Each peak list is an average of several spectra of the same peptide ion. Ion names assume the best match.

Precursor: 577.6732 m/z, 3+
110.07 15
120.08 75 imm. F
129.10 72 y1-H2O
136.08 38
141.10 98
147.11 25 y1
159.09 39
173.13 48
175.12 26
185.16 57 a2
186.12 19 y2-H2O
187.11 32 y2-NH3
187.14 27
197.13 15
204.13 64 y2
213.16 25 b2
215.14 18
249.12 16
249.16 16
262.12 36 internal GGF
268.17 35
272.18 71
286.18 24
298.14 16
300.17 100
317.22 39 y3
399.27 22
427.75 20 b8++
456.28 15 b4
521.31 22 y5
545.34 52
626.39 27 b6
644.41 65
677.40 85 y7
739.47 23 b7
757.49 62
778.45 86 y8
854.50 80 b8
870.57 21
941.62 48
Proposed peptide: VLKDLGIDVTVGGFLGK
P(correct): 99%
Molecular formula: C80H135N19O23
Share of listed intensity explained: 48%
Cleavages seen: 11 of 16
Protein: 1-phosphofructokinase (fruK, P0AEW9)
Residues: 48-64
Species: Escherichia coli

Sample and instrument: In terms of species, the sample is from Escherichia coli. How were the ions fragmented? By HCD.